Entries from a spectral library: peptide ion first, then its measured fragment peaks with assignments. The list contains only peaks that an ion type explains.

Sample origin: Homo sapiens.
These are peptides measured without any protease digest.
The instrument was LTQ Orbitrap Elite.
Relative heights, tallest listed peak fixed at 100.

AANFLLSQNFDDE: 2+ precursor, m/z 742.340
-----
	378.115: 2 <y3>
	404.195: 4 <b4>
	500.251: 3 <b5-17>
	517.279: 9 <b5>
	525.185: 6 <y4>
	613.336: 27 <b6-17>
	630.362: 55 <b6>
	639.228: 14 <y5>
	717.393: 7 <b7>
	767.287: 6 <y6>
	836.309: 5 <y7-18>
	837.293: 3 <y7-17>
	845.453: 8 <b8>
	854.318: 100 <y7>
	967.403: 12 <y8>
	1080.490: 7 <y9>
	1106.566: 4 <b10>
	1336.625: 3 <b12>
-----
How sure: 99%

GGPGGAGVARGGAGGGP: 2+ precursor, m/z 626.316
-----
	379.173: 19 <b6-18>
	397.184: 26 <b6>
	436.193: 12 <b7-18>
	472.216: 24 <y7>
	502.757: 10 <b14-18^2+>
	511.761: 11 <b14^2+>
	531.266: 21 <b15-18^2+>
	535.264: 51 <b8-18>
	540.272: 25 <b15^2+>
	553.274: 28 <b8>
	559.777: 43 <b16-18^2+>
	568.783: 84 <b16^2+>
	569.295: 89 <y15^2+>
	606.301: 30 <b9-18>
	617.310: 56 <prec-18^2+>
	699.355: 88 <y9>
	780.414: 33 <b10>
	798.424: 20 <y10>
	837.435: 10 <b11>
	855.445: 100 <y11>
	894.455: 12 <b12>
	926.483: 21 <y12>
	965.494: 36 <b13>
	983.505: 12 <y13>
	1022.516: 9 <b14>
	1079.540: 12 <b15>
-----
How sure: 99%